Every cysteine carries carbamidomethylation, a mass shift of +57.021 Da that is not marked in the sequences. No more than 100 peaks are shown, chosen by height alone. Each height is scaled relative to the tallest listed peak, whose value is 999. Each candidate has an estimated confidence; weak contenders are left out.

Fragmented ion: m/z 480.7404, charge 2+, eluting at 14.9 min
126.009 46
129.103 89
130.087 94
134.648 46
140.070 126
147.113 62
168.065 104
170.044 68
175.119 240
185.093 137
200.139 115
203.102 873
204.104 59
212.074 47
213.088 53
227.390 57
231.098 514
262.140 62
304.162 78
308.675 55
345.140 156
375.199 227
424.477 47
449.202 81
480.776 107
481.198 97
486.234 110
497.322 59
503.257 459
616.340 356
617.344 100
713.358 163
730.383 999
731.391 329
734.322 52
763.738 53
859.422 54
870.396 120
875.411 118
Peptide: TENLQAER
Match confidence: 99%
Modified residues: none
Chemical formula: C38H65N13O16
Theoretical neutral mass: 959.4672 Da
Intensity explained: 73%
Backbone bonds with an ion: 7 of 7
Species: Escherichia coli
Annotated peaks: y1 +R at 175.119, y2 +E at 304.162, y3 +A at 375.199, y4 +Q at 503.257, y5 +L at 616.340, y5(2+) at 308.675, y6 +N at 730.383, y7 +E at 859.422, b2 +TE at 231.098, b3 +N at 345.140, y4-NH3 at 486.234, y6-NH3 at 713.358, b2-H2O at 213.088, a2 at 203.102, a2 M+1 at 204.104, y5 M+1 at 617.344, y6 M+1 at 731.391

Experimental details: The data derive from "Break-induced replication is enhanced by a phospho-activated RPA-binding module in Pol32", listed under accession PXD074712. Species in the dataset: Escherichia coli and Saccharomyces cerevisiae. Trx-Pol32 RBM kinase reactions were reduced with TCEP, alkylated with iodoacetamide, desalted, digested with trypsin, cleaned up on C18, with optional TiO2 phosphopeptide enrichment. nanoLC on PepMap Neo C18, Orbitrap Exploris 480 with FAIMS, DDA HCD. The sample: material: recombinant Trx-Pol32 RBM (aa 248-264) fusion protein expressed in E. coli; treatment: in vitro kinase reaction with TAP-tagged Rim11. Enzyme used for proteolysis: trypsin. Run on Orbitrap Exploris 480, fragmented with HCD.